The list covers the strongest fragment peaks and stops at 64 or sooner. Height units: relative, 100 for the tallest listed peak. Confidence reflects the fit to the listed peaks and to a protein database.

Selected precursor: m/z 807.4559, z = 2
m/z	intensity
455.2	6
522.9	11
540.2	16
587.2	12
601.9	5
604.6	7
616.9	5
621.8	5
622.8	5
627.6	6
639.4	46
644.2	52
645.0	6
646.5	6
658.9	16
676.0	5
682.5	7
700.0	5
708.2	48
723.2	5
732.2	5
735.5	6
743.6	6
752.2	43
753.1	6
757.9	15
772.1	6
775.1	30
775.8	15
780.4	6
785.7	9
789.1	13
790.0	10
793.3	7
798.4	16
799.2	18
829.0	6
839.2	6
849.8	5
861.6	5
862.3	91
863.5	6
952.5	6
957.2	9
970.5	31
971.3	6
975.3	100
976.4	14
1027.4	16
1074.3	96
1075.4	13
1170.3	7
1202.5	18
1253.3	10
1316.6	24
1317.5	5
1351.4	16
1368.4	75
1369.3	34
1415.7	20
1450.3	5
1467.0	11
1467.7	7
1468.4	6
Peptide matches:
- VVVNKVLSMGPEDVK (firm, 99%)
PTMs: none; Calculated monoisotopic mass: 1612.8858 Da; Error: +7.1 ppm; Backbone bonds with an ion: 12 of 14; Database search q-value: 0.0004; Protein match: PTS system mannose-specific EIIAB component (C8U37_10881, A0A2T5IL11)
What each peak is:
587.2	y5
644.2	y6
775.1	y7
862.3	y8
975.3	y9
1074.3	y10
1202.5	y11
601.9	y11++
1316.6	y12
658.9	y12++
1415.7	y13
708.2	y13++
757.9	y14++
540.2	b5
639.4	b6
752.2	b7
970.5	b9
1027.4	b10
1368.4	b13
1467.7	b14
957.2	y9-H2O
735.5	b7-NH3
952.5	b9-H2O
1351.4	b13-NH3
798.4	p-H2O++
799.2	p-NH3++
645.0	y6 M+1
753.1	b7 M+1
863.5	y8 M+1
971.3	b9 M+1
976.4	y9 M+1
1075.4	y10 M+1
1317.5	y12 M+1
1369.3	b13 M+1

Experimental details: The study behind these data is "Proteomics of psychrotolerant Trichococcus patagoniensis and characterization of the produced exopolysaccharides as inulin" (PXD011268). Sample source (organism): Trichococcus patagoniensis. Protein cleavage by trypsin. The peptide ions were fragmented by CID; the mass spectrometer was LTQ Orbitrap. Fragment masses are of low resolution, good to about 0.5 m/z.